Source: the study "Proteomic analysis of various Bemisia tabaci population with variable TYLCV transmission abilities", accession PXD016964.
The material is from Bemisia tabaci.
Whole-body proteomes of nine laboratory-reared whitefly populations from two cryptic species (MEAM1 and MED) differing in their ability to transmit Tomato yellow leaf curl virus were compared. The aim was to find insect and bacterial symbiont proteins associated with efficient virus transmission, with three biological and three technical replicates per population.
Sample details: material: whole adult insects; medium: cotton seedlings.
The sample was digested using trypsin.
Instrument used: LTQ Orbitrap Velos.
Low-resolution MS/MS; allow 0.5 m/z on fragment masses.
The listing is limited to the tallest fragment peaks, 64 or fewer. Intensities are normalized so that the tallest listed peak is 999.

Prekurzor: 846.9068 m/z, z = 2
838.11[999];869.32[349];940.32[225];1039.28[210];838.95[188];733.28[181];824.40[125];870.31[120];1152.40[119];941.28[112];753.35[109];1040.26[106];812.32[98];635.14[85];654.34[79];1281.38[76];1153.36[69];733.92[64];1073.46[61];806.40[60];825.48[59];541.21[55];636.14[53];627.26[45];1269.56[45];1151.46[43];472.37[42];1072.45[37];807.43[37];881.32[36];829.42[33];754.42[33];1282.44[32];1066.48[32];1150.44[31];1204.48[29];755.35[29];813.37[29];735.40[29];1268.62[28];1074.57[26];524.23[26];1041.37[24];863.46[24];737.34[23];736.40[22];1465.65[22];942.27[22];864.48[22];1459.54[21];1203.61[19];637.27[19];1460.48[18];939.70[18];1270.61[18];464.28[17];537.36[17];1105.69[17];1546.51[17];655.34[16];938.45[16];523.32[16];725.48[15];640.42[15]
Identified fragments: 524.23 b5-NH3, 541.21 b5, 627.26 y5, 654.34 b6, 655.34 b6+i, 735.40 b7-H2O, 737.34 y6-H2O, 753.35 b7, 754.42 b7+i, 806.40 b8-H2O, 812.32 y7, 813.37 y7+i, 824.40 b8, 825.48 b8+i, 838.11 precursor-H2O^2, 863.46 b9-H2O, 869.32 y8, 870.31 y8+i, 881.32 b9, 938.45 b10, 940.32 y9, 941.28 y9+i, 1039.28 y10, 1040.26 y10+i, 1066.48 b11, 1152.40 y11, 1153.36 y11+i, 1459.54 b14, 1460.48 b14+i
Best hit: SPNLEIVAGGQYDDSK
Estimated probability: 99%
Modified residues: none | Matched intensity: 69% | Protein: Multifunctional fusion protein (BEMITA_LOCUS764, A0A7S5HGP2) | Protein's organism: Bemisia tabaci | Precursor neutral mass: 1691.799 Da